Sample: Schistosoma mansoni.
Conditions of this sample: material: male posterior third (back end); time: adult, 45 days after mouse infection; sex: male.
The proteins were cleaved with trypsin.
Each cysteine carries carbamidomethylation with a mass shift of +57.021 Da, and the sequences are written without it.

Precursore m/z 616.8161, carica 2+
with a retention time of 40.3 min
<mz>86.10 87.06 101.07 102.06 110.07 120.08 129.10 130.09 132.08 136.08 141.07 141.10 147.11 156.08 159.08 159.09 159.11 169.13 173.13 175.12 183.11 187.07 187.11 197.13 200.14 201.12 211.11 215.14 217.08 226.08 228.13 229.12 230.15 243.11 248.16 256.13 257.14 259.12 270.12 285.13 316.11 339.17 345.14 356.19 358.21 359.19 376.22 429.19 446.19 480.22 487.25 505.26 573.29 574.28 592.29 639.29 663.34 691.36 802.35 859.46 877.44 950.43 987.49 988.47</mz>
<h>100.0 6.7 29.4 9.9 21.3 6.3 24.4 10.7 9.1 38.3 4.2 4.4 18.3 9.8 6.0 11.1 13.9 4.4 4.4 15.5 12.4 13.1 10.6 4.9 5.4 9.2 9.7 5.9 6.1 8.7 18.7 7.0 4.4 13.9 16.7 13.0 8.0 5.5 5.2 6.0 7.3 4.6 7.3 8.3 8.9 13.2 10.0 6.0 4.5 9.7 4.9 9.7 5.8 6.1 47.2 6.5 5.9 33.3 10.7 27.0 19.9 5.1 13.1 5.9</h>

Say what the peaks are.
imm(L/I) 86.10, imm(N) 87.06, imm(Q) 101.07, imm(E) 102.06, y1-H2O 129.10, y1-NH3 130.09, y1 147.11, imm(W) 159.09, int(VS-CO) 159.11, int(VS) 187.11, a2 200.14, b2-NH3 211.11, int(SE) 217.08, b2 228.13, y2-H2O 230.15, int(NQ) 243.11, y2 248.16, b3-NH3 339.17, int(SEQ) 345.14, b3 356.19, y3-H2O 358.21, y3-NH3 359.19, y3 376.22, int(NQW) 429.19, int(SEQT) 446.19, y4-H2O 487.25, y4 505.26, y5-H2O 574.28, y5 592.29, y6 691.36, y7 877.44, y8-H2O 987.49, y8-NH3 988.47

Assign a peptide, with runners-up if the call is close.
INQWVSEQTK
Chance of being right: 99%
Close rivals: none in contention